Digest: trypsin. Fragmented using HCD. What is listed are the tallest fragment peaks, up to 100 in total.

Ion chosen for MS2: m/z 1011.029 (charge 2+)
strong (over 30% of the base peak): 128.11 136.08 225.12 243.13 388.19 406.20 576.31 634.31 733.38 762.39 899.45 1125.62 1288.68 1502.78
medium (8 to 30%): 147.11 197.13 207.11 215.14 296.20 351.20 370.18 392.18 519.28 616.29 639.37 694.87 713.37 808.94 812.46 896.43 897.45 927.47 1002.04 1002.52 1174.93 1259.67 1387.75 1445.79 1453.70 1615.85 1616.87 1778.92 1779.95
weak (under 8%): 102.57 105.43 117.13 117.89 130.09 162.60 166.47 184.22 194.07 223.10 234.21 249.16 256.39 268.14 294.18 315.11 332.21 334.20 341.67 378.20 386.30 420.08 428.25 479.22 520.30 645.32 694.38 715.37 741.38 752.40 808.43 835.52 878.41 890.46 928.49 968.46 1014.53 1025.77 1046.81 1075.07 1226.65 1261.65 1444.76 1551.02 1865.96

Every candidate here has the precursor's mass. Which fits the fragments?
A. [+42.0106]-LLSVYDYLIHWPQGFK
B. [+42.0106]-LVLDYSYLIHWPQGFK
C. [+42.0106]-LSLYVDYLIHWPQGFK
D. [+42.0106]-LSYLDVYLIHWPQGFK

(D)
Match counts for b and y ions: 12 for A, 12 for B, 16 for C and 22 for D.

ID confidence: 0.99
Fragment ions: 128.11 is a1; 130.09 is y1-NH3; 136.08 is Y immonium; 147.11 is y1; 215.14 is a2; 225.12 is b2-H2O; 243.13 is b2; 294.18 is y2; 351.20 is y3; 378.20 is a3; 388.19 is b3-H2O; 392.18 is int. YLD; 406.20 is b3; 479.22 is int. SYLD; 519.28 is b4; 576.31 is y5; 616.29 is b5-H2O; 634.31 is b5; 694.38 is y11²⁺; 715.37 is b6-H2O; 733.38 is b6; 762.39 is y6; 808.43 is y13²⁺; 896.43 is b7; 899.45 is y7; 1002.52 is precursor-NH3²⁺; 1125.62 is y9; 1259.67 is b10; 1288.68 is y10; 1387.75 is y11; 1502.78 is y12; 1615.85 is y13; 1616.87 is y13 isotope; 1778.92 is y14; 1865.96 is y15